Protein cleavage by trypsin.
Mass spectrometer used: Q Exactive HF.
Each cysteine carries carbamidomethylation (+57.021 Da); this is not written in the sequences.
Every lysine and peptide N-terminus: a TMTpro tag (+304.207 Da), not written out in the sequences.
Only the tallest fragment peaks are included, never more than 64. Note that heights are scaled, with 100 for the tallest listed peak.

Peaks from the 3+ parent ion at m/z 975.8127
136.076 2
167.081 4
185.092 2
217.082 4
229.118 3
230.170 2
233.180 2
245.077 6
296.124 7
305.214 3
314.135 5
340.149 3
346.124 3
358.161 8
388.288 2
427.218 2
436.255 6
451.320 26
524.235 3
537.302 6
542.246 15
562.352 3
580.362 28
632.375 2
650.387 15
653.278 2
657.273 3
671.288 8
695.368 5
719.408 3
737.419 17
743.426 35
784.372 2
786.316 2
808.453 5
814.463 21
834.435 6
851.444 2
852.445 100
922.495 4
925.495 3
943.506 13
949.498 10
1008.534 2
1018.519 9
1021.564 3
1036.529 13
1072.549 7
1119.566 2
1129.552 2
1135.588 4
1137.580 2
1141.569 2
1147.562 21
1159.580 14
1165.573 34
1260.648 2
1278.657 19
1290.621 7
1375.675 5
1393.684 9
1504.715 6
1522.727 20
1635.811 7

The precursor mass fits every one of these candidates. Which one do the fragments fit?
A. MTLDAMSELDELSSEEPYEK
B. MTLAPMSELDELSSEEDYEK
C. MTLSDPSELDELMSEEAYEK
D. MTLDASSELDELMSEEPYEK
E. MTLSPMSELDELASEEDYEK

MTLSDPSELDELMSEEAYEK, option C. b and y ions matched in the spectrum: 6 for A, 14 for B, 20 for C, 6 for D and 7 for E.

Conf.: 0.99
What each peak is:
b5	852.445
y3	743.426
b8	1165.573
y2	580.362
y1	451.320
y4	814.463
b8-H2O	1147.562
b11	1522.727
b9	1278.657
b4	737.419
b3	650.387
PSELD internal	542.246
y7	1159.580
y5	943.506
b7	1036.529
b6	949.498
b10	1393.684
b7-H2O	1018.519
ELD internal	358.161
PSELDE internal	671.288
PSE-H2O internal	296.124
y8	1290.621
b12	1635.811
y6	1072.549
b5-H2O	834.435
b1	436.255
b2	537.302
DE internal	245.077
b11-H2O	1504.715
b10-H2O	1375.675
PSE internal	314.135
PS-H2O internal	167.081
SE internal	217.082
y2-H2O	562.352
LD internal	229.118
whole tag	305.214
SEE internal	346.124
y5-H2O	925.495
b4-H2O	719.408
ELD-H2O internal	340.149
b9-H2O	1260.648
Imm-Y	136.076
PS internal	185.092
a8	1137.580
b3-H2O	632.375
y7-H2O	1141.569
PSEL internal	427.218
a7	1008.534